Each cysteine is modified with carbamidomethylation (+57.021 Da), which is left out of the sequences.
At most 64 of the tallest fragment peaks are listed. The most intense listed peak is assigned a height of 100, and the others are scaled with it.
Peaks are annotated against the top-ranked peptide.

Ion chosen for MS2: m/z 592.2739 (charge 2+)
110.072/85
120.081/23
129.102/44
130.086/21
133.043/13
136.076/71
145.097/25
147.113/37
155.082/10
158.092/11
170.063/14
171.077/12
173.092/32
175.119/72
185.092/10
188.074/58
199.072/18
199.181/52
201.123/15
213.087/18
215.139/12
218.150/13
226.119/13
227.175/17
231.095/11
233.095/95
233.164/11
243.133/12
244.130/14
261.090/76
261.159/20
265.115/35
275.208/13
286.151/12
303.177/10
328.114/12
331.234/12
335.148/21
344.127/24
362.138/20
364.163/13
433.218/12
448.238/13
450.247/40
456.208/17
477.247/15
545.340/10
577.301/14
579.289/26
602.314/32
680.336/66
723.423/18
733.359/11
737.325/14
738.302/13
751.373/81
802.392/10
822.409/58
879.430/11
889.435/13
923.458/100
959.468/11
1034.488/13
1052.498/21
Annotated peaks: 175.119 is y1 +R, 303.177 is y2 +Q, 450.247 is y3 +F, 579.289 is y4 +E, 680.336 is y5 +T, 751.373 is y6 +A, 822.409 is y7 +A, 923.458 is y8 +T, 1052.498 is y9 +E, 261.090 is b2 +ME, 362.138 is b3 +T, 158.092 is y1-NH3, 286.151 is y2-NH3, 433.218 is y3-NH3, 733.359 is y6-H2O, 1034.488 is y9-H2O, 344.127 is b3-H2O, 233.095 is a2, 145.097 is TA-CO internal, 155.082 is TA-H2O internal, 173.092 is TA internal, 226.119 is TAA-H2O internal, 244.130 is TAA internal, 120.081 is imm. F
Top candidate: METAATEFQR (prob. 99%)
Elemental formula: C49H78N14O18S
Error: -0.6 ppm
Intensity explained: 50%
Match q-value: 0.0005
Observed mass: 1182.533 Da

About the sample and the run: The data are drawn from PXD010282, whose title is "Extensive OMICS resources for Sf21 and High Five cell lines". Species listed for the study: Spodoptera frugiperda and Trichoplusia ni. Sample conditions: strain: Sf21; material: cells; extract: tryptic peptides, high pH reversed-phase prefractionated; method: MaxQuant Andromeda peak list, HCD FTMS. Digestion protease: trypsin. Note that fragments of known charge are reported as if singly charged.